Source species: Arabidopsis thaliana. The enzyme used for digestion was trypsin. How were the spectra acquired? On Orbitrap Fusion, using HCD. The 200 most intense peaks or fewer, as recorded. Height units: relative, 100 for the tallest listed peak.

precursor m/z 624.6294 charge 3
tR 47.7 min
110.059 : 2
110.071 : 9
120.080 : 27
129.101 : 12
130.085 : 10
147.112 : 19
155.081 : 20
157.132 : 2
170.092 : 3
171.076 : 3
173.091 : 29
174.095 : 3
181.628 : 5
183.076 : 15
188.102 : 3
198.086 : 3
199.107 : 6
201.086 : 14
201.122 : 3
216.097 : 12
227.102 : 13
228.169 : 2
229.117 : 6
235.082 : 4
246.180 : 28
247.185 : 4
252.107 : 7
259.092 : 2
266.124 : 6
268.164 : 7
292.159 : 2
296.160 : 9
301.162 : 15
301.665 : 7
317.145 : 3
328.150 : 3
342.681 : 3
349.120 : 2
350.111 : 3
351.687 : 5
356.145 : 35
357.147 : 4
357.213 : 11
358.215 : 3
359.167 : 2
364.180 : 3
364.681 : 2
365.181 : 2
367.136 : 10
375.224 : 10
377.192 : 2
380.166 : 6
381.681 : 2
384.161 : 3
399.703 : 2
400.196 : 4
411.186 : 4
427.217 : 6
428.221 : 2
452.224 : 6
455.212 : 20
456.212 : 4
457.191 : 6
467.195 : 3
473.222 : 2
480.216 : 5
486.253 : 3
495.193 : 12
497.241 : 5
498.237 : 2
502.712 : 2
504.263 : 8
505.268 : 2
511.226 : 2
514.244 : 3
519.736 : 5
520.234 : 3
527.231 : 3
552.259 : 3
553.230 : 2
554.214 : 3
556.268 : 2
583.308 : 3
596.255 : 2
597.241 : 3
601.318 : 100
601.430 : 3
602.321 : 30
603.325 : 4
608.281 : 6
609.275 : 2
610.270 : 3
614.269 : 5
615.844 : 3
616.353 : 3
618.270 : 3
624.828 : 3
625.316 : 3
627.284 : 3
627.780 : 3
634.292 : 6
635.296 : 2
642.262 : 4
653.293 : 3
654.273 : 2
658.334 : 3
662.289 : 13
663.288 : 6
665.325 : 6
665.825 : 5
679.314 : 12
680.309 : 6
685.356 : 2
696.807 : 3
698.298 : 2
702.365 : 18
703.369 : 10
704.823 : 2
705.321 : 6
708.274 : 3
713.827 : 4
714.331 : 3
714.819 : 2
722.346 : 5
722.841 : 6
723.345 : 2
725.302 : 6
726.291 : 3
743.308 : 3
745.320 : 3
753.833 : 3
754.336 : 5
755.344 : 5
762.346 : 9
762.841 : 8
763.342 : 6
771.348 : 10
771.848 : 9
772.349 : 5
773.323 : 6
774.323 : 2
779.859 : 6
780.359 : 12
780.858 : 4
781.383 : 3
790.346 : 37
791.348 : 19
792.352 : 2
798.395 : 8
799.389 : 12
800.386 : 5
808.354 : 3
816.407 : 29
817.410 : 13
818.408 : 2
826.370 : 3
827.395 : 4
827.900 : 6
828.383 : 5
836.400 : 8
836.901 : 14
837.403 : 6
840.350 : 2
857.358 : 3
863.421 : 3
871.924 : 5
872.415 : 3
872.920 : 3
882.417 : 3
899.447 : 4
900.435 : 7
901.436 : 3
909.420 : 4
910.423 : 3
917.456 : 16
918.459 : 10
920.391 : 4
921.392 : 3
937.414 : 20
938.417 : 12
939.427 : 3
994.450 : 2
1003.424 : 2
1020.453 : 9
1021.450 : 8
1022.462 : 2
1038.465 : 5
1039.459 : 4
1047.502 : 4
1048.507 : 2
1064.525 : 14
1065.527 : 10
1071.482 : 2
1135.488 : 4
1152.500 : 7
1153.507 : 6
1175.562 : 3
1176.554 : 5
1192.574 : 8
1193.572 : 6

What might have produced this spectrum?
1) EALDNHQFTNTPEEVK	0.99

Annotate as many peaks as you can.
147.11,y1
246.18,y2
375.22,y3
504.26,y4
601.32,y5
301.16,y5²⁺
702.37,y6
351.69,y6²⁺
816.41,y7
917.46,y8
1064.53,y9
1192.57,y10
665.33,y11²⁺
722.35,y12²⁺
779.86,y13²⁺
836.40,y14²⁺
871.92,y15²⁺
201.09,b2
808.35,b7
129.10,y1-H2O
130.09,y1-NH3
228.17,y2-H2O
357.21,y3-H2O
486.25,y4-H2O
583.31,y5-H2O
292.16,y5-H2O²⁺
342.68,y6-H2O²⁺
798.40,y7-H2O
799.39,y7-NH3
399.70,y7-H2O²⁺
400.20,y7-NH3²⁺
899.45,y8-H2O
900.44,y8-NH3
1047.50,y9-NH3
1175.56,y10-NH3
713.83,y12-NH3²⁺
771.35,y13-NH3²⁺
827.40,y14-H2O²⁺
183.08,b2-H2O
296.16,b3-H2O
411.19,b4-H2O
662.29,b6-H2O
790.35,b7-H2O
937.41,b8-H2O
1038.47,b9-H2O
519.74,b9-H2O²⁺
1152.50,b10-H2O
627.28,b11-H2O²⁺
173.09,a2
780.36,a7
188.10,TN-CO internal
198.09,TN-H2O internal
199.11,TP internal
201.12,LD-CO internal
216.10,TN internal
227.10,PE internal
229.12,LD internal
252.11,NH internal
259.09,EE internal
266.12,HQ internal
317.15,TNT internal
328.15,TPE internal
356.15,PEE internal
367.14,DNH internal
380.17,NHQ internal
455.21,PEEV internal
457.19,TPEE internal
480.22,LDNH internal
495.19,DNHQ internal
514.24,HQFT internal
527.23,NHQF internal
110.07,imm(H)
120.08,imm(F)
174.10,a2 isotope
247.19,y2 isotope
301.67,y5²⁺ isotope
357.15,PEE internal isotope
358.22,y3-H2O isotope
456.21,PEEV internal isotope
505.27,y4 isotope
520.23,b9-H2O²⁺ isotope
602.32,y5 isotope
603.33,y5 2nd isotope
627.78,b11-H2O²⁺ isotope
663.29,b6-H2O isotope
665.83,y11²⁺ isotope
703.37,y6 isotope
714.33,y12-NH3²⁺ isotope
722.84,y12²⁺ isotope
723.35,y12²⁺ 2nd isotope
771.85,y13-NH3²⁺ isotope
772.35,y13-NH3²⁺ 2nd isotope
791.35,b7-H2O isotope
792.35,b7-H2O 2nd isotope
800.39,y7-NH3 isotope
817.41,y7 isotope
818.41,y7 2nd isotope
827.90,y14-H2O²⁺ isotope
836.90,y14²⁺ isotope
837.40,y14²⁺ 2nd isotope
901.44,y8-NH3 isotope
918.46,y8 isotope
938.42,b8-H2O isotope
939.43,b8-H2O 2nd isotope
1048.51,y9-NH3 isotope
1065.53,y9 isotope
1153.51,b10-H2O isotope
1193.57,y10 isotope